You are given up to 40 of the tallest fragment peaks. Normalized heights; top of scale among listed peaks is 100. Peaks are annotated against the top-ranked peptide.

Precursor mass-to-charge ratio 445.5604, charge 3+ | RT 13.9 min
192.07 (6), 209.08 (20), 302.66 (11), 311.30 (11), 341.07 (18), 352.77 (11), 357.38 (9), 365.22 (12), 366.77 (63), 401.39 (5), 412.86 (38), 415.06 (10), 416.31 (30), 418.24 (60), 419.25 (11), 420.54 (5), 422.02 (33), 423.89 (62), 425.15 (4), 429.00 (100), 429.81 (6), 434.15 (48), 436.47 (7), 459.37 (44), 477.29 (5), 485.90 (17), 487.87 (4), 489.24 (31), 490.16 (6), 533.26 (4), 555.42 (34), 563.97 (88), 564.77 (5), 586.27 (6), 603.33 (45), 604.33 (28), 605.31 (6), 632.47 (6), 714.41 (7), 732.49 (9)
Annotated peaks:
  418.24 y4
  489.24 y5 +A
  603.33 y6 +N
  485.90 y10++
  563.97 y11++ +R
  632.47 y12++ +H
  422.02 y12+++
  209.08 b2 +AH
  365.22 b3 +R
  533.26 b5 +PA
  732.49 b7 +AQ
  423.89 b8++ +N
  459.37 b9++ +A
  487.87 b10++ +G
  357.38 y7-H2O++
  419.25 y4 13C
  490.16 y5 13C
Candidate peptides:
* AHRPAAQNAGERG: 99%
PTMs: none; Error: -0.4 ppm; Matched intensity: 50%; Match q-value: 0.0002; From protein: Putative cardiolipin synthase (pgsA2, P9WPG5); Position in protein: 197-209; Protein's organism: Mycobacterium tuberculosis

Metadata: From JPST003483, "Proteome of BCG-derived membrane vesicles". Species sampled: Mycobacterium tuberculosis variant bovis BCG. Conditions of this sample: strain: BCG; material: membrane vesicles; extract: SDS-PAGE in-gel tryptic digest. Enzyme used for proteolysis: trypsin. Instrument = LTQ Orbitrap Velos Pro. MS2 resolution: low (0.5 m/z tolerance).